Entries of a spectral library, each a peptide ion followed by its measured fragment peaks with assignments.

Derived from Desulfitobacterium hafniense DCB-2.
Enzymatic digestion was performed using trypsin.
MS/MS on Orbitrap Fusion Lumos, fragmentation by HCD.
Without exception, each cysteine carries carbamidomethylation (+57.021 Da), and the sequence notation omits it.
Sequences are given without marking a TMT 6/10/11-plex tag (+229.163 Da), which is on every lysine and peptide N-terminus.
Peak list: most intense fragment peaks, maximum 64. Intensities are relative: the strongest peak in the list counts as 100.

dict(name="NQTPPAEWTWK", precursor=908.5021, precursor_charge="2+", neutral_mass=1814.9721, moz=[155.922,159.093,169.099,173.151,176.161,176.551,178.253,186.154,188.161,230.172,247.406,266.152,298.142,312.598,316.221,344.216,361.243,367.202,376.279,395.196,444.281,472.276,506.865,528.304,529.300,529.334,545.330,553.282,555.314,562.361,573.325,581.276,587.395,597.705,622.845,663.408,664.314,682.325,810.472,838.468,849.490,900.485,967.513,968.516,978.532,1015.514,1016.805,1046.932,1049.569,1050.571,1069.525,1086.551,1089.560,1129.611,1146.623,1147.628,1226.667,1243.675,1244.680,1302.627,1345.732,1614.864,1658.880,1686.417], ab=[3,15,8,5,9,4,39,6,9,100,3,9,12,3,17,61,15,4,42,32,38,87,4,11,24,6,48,11,11,37,63,9,4,4,15,28,12,6,5,5,27,5,11,13,14,5,4,4,7,13,5,12,7,7,18,29,7,29,78,5,5,4,5,4], ion=["","imm(W)","int PA","","","","","","","whole tag","","int PPA","int PAE","","a1+","b1+","","int TPPA","y1+","int PPAE","a2+","b2+","","","","","a3+","","b3-H2O+","y2+","b3+","int PPAEW","","","","y3+","","int PPAEWT","a6+","b6+","y4+","","b7+","b7+ M+1","y5+","","","","y6+","","","","","","y7+","","","y8+","","","","","",""])
Match confidence: almost certain

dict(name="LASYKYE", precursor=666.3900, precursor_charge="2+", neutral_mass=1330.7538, moz=[120.082,136.077,173.151,176.161,178.254,186.154,188.161,229.169,230.172,230.179,313.247,315.262,343.257,386.300,414.296,433.267,468.786,473.333,483.318,497.296,497.334,501.328,505.312,511.331,519.310,521.333,528.339,578.866,592.864,601.868,608.366,629.388,636.398,646.381,651.409,664.393,668.388,679.404,681.419,707.399,792.489,831.452,835.534,836.529,859.480,860.479,863.529,864.525,865.526,918.485,936.565,989.523,998.597,1001.605,1002.603,1026.592,1030.597,1102.607,1156.628,1159.635,1173.647,1174.644,1176.653,1177.652], ab=[4,6,6,6,5,6,8,2,100,7,3,20,29,4,21,30,8,5,4,2,3,22,9,6,8,3,2,4,2,4,3,2,10,3,3,11,13,5,12,4,3,8,3,3,2,2,6,8,9,10,2,19,3,2,2,3,2,7,3,2,17,24,15,17], ion=["","imm(Y)","","","","","","","whole tag","","","a1+","b1+","a2+","b2+","","","a3+","b3-H2O+","","","b3+","","b5++","","","","","b6++","","int SYK","","a4+","b4-H2O+","","b4+","y3+","int ASYK","","","","y4+","","","","","","","","y5+","","y6+","","","","","","","","","","","",""])
Match confidence: almost certain

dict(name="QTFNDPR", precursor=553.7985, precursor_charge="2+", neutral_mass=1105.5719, moz=[112.088,115.088,116.072,140.083,157.110,158.094,173.151,175.121,185.105,188.161,195.115,212.141,213.125,229.132,230.173,247.199,254.164,255.148,272.174,273.215,330.158,330.237,345.201,358.233,415.255,431.286,459.281,578.286,578.356,606.282,606.351,649.324,677.319,692.399,720.395,746.411,748.357,762.399,763.437,818.396,835.423,861.442,877.427,948.463,951.474], ab=[2,2,2,3,2,5,2,39,1,1,1,1,1,2,14,2,4,10,100,1,1,6,2,12,1,2,7,1,2,3,3,1,6,2,7,1,12,5,5,3,34,2,2,6,6], ion=["imm(R-NH3)","","","","y1-H2O+","y1-NH3+","","y1+","","","","","","","whole tag","","y2-H2O+","y2-NH3+","y2+","","","a1+","","b1+","","a2+","b2+","","a3+","","b3+","","","a4+","b4+","","","","","b5-NH3+","b5+","","","",""])
Match confidence: almost certain